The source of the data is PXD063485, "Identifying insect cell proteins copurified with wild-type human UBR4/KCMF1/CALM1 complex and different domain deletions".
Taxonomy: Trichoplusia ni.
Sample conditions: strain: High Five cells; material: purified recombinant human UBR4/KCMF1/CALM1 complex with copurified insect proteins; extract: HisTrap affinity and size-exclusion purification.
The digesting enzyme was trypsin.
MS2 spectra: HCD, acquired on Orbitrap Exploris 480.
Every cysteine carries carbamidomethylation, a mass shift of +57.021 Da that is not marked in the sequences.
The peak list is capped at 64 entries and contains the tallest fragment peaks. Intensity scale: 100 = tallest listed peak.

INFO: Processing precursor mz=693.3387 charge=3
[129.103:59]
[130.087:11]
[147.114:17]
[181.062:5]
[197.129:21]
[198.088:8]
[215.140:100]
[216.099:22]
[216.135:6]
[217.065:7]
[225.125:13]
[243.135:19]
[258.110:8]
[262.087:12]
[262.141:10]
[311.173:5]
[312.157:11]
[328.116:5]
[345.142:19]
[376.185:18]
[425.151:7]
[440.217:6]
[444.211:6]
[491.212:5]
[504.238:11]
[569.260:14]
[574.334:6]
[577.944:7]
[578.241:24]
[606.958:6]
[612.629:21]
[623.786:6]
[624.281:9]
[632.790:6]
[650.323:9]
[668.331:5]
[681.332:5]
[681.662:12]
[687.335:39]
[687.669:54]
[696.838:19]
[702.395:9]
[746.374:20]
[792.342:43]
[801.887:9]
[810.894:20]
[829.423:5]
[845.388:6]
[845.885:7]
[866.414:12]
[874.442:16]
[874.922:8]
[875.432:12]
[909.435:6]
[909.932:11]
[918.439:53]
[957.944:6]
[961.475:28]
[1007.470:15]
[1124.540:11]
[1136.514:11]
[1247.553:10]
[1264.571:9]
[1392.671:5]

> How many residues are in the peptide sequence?
Its length is 18 residues.

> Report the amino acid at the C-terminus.
K, lysine.

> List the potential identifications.
ELSQEVKQESKVDSDNDK [0.90]

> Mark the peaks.
147.114 → y1
262.141 → y2
376.185 → y3
491.212 → y4
578.241 → y5
792.342 → y7
1007.470 → y9
504.238 → y9++
1136.514 → y10
1264.571 → y11
632.790 → y11++
1392.671 → y12
696.838 → y12++
746.374 → y13++
810.894 → y14++
874.922 → y15++
918.439 → y16++
612.629 → y16+++
650.323 → y17+++
243.135 → b2
129.103 → y1-H2O
130.087 → y1-NH3
1247.553 → y11-NH3
623.786 → y11-H2O++
624.281 → y11-NH3++
801.887 → y14-H2O++
866.414 → y15-NH3++
909.435 → y16-H2O++
909.932 → y16-NH3++
225.125 → b2-H2O
312.157 → b3-H2O
440.217 → b4-H2O
569.260 → b5-H2O
668.331 → b6-H2O
957.944 → b17-NH3++
215.140 → a2
687.335 → p-H2O+++
687.669 → p-NH3+++
198.088 → SQ-H2O internal
216.099 → SQ internal
216.135 → SK internal
258.110 → QE internal
345.142 → SQE internal
444.211 → SQEV internal